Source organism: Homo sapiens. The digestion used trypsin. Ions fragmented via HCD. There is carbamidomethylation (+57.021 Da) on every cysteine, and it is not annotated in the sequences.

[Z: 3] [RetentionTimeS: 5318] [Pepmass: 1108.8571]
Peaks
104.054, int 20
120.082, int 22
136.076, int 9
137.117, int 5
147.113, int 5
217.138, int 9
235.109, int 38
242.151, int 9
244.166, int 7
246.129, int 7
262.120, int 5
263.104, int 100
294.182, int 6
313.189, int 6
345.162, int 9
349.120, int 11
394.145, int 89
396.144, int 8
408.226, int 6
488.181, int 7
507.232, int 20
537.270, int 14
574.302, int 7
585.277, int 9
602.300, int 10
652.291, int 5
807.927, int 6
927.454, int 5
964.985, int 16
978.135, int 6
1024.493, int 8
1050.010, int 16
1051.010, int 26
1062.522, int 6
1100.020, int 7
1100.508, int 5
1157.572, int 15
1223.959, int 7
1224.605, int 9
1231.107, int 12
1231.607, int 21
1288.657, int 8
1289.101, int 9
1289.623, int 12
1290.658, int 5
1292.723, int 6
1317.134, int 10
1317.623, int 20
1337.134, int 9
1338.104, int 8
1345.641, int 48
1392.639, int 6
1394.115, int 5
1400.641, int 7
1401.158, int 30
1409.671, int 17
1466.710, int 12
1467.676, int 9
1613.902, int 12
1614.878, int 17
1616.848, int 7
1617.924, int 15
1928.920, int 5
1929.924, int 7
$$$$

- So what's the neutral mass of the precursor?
  Neutral mass = 3 × (m/z − 1.00728) = 3323.549 Da.

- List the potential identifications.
  DFMIQGGDFVNGDGTGVASIYRGPFADENFK - very strong, 99%

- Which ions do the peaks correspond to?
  {"104.054": "immonium M", "120.082": "immonium F", "136.076": "immonium Y", "147.113": "y1", "235.109": "a2", "242.151": "internal IQ", "262.120": "internal NF", "263.104": "b2", "294.182": "y2", "394.145": "b3", "408.226": "y3", "507.232": "b4", "537.270": "y4", "652.291": "y5", "927.454": "y17-H2O(2+)", "964.985": "y18(2+)", "1024.493": "y9", "1051.010": "y20(2+)", "1157.572": "y22(2+)", "1231.107": "y23(2+)", "1231.607": "y23(2+) M+1", "1317.134": "y25(2+)", "1337.134": "b26(2+)", "1345.641": "y26(2+)", "1400.641": "y27-H2O(2+)", "1401.158": "y27-NH3(2+)", "1409.671": "y27(2+)"}

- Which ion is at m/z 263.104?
  You are looking at b2 at m/z 263.104, which corresponds to the first 2 residues (DF), charge 1+.